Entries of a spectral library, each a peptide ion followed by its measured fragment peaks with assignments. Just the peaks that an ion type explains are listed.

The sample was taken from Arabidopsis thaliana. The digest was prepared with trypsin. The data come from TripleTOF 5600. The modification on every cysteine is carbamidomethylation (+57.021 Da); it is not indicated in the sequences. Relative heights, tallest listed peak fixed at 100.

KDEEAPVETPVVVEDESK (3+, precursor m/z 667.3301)
102.05 | 5 [Imm-E];
129.10 | 5 [y1-H2O];
169.13 | 17 [internal PV-CO];
197.13 | 14 [internal PV];
234.15 | 10 [y2];
245.08 | 7 [internal DE];
296.20 | 11 [internal PVV];
326.17 | 11 [internal PVE];
335.66 | 6 [b6++];
345.18 | 11 [a3];
427.22 | 5 [internal PVET];
478.21 | 18 [y4];
491.24 | 5 [b9-H2O++];
500.24 | 9 [b9++];
501.26 | 44 [y9++];
502.21 | 5 [b4];
539.76 | 6 [b10-H2O++];
551.79 | 8 [y10++];
573.25 | 52 [b5];
607.26 | 35 [y5];
639.34 | 5 [internal PVVVED];
647.84 | 7 [b12++];
661.33 | 27 [parent-H2O+++];
670.30 | 8 [b6];
706.33 | 63 [y6];
741.38 | 7 [y14-NH3++];
769.37 | 46 [b7];
805.39 | 87 [y7];
880.41 | 5 [b8-H2O];
898.42 | 55 [b8];
904.47 | 24 [y8];
981.46 | 20 [b9-H2O];
999.47 | 82 [b9];
1001.52 | 100 [y9];
1102.57 | 11 [y10];
1195.59 | 16 [b11]
Match confidence: 0.99

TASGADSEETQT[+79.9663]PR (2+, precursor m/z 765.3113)
173.09 | 11 [b2];
242.11 | 16 [b3-H2O];
244.09 | 11 [internal GAD];
255.14 | 16 [y2-NH3];
260.13 | 11 [b3];
272.17 | 100 [y2];
388.18 | 22 [b5];
453.19 | 55 [y3];
563.23 | 16 [y4-H2O];
679.27 | 65 [y12++];
713.36 | 20 [y6-H3PO4];
756.31 | 31 [parent-H2O++];
793.32 | 15 [y6-H2O];
811.33 | 47 [y6];
842.39 | 23 [y7-H3PO4];
929.44 | 44 [y8-H3PO4];
940.37 | 65 [y7];
1044.45 | 47 [y9-H3PO4];
1115.48 | 15 [y10-H3PO4];
1124.40 | 22 [y9-H2O];
1142.44 | 40 [y9];
1160.47 | 14 [b12-H3PO4];
1172.51 | 16 [y11-H3PO4];
1213.48 | 16 [y10];
1259.56 | 25 [y12-H3PO4];
1270.49 | 28 [y11];
1357.52 | 26 [y12]
Match confidence: 0.95